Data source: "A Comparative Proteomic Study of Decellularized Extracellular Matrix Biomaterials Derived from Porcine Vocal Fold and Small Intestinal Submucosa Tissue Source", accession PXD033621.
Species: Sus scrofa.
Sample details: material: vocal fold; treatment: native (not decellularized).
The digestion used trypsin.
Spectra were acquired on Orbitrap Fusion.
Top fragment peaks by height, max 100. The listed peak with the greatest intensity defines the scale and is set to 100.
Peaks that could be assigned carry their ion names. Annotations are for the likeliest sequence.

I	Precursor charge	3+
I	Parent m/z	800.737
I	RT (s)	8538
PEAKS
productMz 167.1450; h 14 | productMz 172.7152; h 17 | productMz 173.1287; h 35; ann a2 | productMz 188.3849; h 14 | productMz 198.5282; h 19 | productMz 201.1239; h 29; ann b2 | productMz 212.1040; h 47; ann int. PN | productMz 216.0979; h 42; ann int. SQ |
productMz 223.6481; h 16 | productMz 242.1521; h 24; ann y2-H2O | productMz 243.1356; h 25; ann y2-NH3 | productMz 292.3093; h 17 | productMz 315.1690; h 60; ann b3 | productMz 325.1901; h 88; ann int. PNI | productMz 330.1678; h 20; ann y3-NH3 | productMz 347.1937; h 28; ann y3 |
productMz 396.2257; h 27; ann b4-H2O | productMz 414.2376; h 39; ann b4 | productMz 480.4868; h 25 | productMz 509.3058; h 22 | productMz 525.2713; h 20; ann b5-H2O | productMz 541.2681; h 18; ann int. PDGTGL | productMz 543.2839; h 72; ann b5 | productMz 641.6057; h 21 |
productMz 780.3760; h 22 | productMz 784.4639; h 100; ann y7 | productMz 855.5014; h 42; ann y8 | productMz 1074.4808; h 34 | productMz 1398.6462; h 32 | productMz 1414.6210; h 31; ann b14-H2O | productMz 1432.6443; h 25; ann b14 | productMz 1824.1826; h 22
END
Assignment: SLNVEPDGTGLTC(cm)SLAPNIISQL
Confidence: 90%
Modifications: carboxymethylation on C13
Molecular formula: C102H170N26O38S
Calculated monoisotopic mass: 2399.1890 Da
Cleavages seen: 8 of 22
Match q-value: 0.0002